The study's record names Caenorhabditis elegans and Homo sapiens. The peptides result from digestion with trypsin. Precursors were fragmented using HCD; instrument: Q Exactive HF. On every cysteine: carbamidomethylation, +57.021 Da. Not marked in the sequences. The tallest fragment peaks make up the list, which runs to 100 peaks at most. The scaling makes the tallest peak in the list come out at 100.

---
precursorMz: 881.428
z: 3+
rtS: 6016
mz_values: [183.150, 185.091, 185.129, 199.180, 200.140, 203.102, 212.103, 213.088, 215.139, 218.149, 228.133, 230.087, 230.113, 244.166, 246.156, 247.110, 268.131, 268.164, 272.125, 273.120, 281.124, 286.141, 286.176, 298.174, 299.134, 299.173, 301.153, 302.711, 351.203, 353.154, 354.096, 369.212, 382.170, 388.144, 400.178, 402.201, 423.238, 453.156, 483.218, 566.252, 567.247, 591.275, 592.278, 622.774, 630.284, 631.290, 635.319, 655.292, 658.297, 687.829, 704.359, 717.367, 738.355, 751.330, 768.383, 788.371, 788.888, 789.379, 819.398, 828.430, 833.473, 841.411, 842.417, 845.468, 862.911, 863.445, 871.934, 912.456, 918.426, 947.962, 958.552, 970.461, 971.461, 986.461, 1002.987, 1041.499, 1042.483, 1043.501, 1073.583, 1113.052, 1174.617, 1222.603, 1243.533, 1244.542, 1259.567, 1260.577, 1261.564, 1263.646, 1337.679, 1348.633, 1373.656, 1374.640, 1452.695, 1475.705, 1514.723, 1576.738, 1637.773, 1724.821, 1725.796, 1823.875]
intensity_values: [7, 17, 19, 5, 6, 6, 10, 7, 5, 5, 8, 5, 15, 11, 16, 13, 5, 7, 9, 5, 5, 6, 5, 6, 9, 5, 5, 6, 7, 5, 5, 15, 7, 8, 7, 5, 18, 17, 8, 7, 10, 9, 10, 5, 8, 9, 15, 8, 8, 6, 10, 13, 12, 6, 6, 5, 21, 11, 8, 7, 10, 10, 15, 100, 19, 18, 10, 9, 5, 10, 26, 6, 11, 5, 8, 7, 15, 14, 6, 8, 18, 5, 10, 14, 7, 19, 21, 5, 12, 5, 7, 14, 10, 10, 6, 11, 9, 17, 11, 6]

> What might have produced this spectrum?
GATSTTTQAVSGQDYTDIPLSNMRK
Match confidence: very high

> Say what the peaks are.
- 212.103: b3-H2O
- 230.113: b3
- 273.120: int. SGQ
- 298.174: int. PLS
- 299.134: b4-H2O
- 299.173: int. QAV
- 388.144: int. SGQD
- 400.178: b5-H2O
- 423.238: y7 2+
- 635.319: y5
- 819.398: b9
- 828.430: y7-NH3
- 845.468: y7
- 862.911: y15 2+
- 912.456: y16 2+
- 947.962: y17 2+
- 958.552: y8
- 1002.987: y18-H2O 2+
- 1073.583: y9
- 1113.052: y20 2+
- 1174.617: y10
- 1337.679: y11
- 1452.695: y12
- 1637.773: y14
- 1724.821: y15
- 1823.875: y16

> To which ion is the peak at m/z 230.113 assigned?
The m/z 230.113 peak is b3, meaning the first 3 residues (GAT), charge 1+.

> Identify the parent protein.
Dihydrolipoyllysine-residue acetyltransferase component of pyruvate dehydrogenase complex, mitochondrial (dlat-1, Q19749, Caenorhabditis elegans), residues 261 to 285.